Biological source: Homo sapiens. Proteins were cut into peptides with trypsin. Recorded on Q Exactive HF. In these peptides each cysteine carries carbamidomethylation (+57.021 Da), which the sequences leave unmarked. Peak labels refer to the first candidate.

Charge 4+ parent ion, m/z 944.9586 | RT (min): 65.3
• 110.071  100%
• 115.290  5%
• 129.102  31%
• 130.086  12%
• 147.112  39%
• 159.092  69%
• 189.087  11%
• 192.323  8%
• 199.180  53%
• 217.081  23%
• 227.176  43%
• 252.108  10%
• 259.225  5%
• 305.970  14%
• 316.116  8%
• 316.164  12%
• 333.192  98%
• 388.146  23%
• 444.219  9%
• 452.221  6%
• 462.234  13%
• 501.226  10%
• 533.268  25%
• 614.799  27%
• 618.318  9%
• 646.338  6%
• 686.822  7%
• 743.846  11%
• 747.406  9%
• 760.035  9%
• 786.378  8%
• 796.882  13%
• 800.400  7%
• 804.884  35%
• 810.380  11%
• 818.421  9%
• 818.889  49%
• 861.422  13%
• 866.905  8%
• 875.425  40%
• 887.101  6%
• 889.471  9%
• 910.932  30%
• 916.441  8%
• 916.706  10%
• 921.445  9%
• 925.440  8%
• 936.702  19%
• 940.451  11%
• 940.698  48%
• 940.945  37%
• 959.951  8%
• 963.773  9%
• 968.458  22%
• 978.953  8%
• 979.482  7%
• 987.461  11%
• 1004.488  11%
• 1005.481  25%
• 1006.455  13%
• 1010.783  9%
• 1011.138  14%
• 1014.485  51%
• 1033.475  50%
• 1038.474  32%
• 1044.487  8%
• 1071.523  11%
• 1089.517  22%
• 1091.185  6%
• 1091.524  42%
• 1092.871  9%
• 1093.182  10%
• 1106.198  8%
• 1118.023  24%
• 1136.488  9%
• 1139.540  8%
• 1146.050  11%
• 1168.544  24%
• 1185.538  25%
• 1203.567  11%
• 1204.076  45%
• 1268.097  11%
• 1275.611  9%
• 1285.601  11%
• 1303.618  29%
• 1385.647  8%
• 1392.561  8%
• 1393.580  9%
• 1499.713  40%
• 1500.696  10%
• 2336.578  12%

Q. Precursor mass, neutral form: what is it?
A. 3775.805 Da [(m/z − 1.00728) × 4].

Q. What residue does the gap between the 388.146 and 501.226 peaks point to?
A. Delta = 113.080; match: leucine or isoleucine (L/I) (residue mass 113.084).

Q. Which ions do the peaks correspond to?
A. 147.112 (y1 +K), 333.192 (y2 +W), 462.234 (y3 +E), 533.268 (y4 +A), 747.406 (y6 +TI), 818.421 (y7 +A), 889.471 (y8 +A), 1004.488 (y9 +D), 1091.524 (y10 +S), 614.799 (y11^2 +H), 1285.601 (y12 +G), 686.822 (y13^2 +S), 743.846 (y14^2 +N), 800.400 (y15^2 +I), 921.445 (y17^2 +EL), 978.953 (y18^2 +D), 1014.485 (y19^2 +A), 1139.540 (y21^2 +HL), 760.035 (y21^3), 1092.871 (y30^3), 217.081 (b2 +DT), 388.146 (b4 +GN), 501.226 (b5 +I), 1185.538 (b11), 1385.647 (b13 +TV), 1499.713 (b14 +N), 818.889 (b15^2 +H), 875.425 (b16^2 +L), 910.932 (b17^2 +A), 968.458 (b18^2 +D), 1089.517 (b20^2 +EL), 1146.050 (b21^2 +I), 1010.783 (b29^3), 1044.487 (b30^3 +T), 129.102 (y1-18), 130.086 (y1-17), 316.164 (y2-17), 444.219 (y3-18), 987.461 (y9-17), 1005.481 (y19-18^2), 1168.544 (b11-17), 810.380 (b15-17^2), 866.905 (b16-17^2), 959.951 (b18-17^2), 189.087 (a2), 940.451 (prec-18^4), 940.698 (prec-17^4), 252.108 (int. NH), 452.221 (int. TVNH), 110.071 (immonium H), 159.092 (immonium W), 940.945 (prec-17^4 13C)

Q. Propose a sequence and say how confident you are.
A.
1) DTGNIGQERVDTVNHLADELINSGHSDAATIAEWK - 0.99

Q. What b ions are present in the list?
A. b2, b4, b5, b11, b13, b14, b15, b16, b17, b18, b20, b21, b29 and b30.

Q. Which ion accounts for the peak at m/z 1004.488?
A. The identity of the m/z 1004.488 peak is y9: the last 9 residues (DAATIAEWK), charge 1+.

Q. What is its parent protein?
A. Spectrin beta chain, non-erythrocytic 1 (SPTBN1, Q01082), residues 1746 to 1780.

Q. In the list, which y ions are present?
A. y1, y2, y3, y4, y6, y7, y8, y9, y10, y11, y12, y13, y14, y15, y17, y18, y19, y21 and y30.